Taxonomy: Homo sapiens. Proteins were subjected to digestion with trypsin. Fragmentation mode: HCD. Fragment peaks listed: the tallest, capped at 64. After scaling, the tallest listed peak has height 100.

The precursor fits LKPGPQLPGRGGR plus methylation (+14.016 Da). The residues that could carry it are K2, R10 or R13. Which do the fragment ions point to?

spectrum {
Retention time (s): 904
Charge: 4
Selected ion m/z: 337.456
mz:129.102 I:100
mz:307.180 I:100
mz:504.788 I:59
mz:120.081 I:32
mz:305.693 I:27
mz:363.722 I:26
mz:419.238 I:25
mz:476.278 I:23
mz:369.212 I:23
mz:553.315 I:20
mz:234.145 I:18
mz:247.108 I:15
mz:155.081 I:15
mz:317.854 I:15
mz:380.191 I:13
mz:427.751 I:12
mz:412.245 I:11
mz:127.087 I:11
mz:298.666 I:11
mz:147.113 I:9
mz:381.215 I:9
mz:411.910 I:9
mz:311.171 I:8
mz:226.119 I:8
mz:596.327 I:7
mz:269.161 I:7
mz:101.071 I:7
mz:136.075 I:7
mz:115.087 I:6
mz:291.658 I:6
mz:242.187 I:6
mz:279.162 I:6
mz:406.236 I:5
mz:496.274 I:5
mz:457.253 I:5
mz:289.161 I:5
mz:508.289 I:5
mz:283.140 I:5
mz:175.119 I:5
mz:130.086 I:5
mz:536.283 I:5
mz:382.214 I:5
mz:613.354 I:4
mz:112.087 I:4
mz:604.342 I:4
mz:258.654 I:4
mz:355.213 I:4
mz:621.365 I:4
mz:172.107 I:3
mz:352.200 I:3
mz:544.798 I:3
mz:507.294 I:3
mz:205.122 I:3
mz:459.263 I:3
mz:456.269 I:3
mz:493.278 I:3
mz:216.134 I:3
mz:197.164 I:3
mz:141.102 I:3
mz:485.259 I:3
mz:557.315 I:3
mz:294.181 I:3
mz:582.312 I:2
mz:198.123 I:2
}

LKPGPQLPGR(+14.02)GGR, modified at R10. Checked against y1 at 175.119 and y3 at 289.161: R10 fits, no fit for R13. Agreement with y6++ at 307.180, y7++ at 363.722 and y10++ at 504.788 is found for R10 but not for K2.

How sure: 0.99
Peak labels:
- 175.119: y1
- 289.161: y3
- 258.654: y5++
- 613.354: y6
- 307.180: y6++
- 205.122: y6+++
- 363.722: y7++
- 427.751: y8++
- 476.278: y9++
- 317.854: y9+++
- 504.788: y10++
- 553.315: y11++
- 369.212: y11+++
- 411.910: y12+++
- 242.187: b2
- 621.365: b6
- 596.327: y6-NH3
- 298.666: y6-NH3++
- 355.213: y7-NH3++
- 419.238: y8-NH3++
- 496.274: y10-NH3++
- 544.798: y11-NH3++
- 604.342: b6-NH3
- 127.087: int(PG-CO)
- 155.081: int(PG)
- 198.123: int(PQ-CO)
- 226.119: int(PQ)
- 283.140: int(GPQ)
- 380.191: int(PGPQ)
- 493.278: int(PGPQL)
- 101.071: imm. Q
- 112.087: imm. R-NH3
- 412.245: y12+++ isotope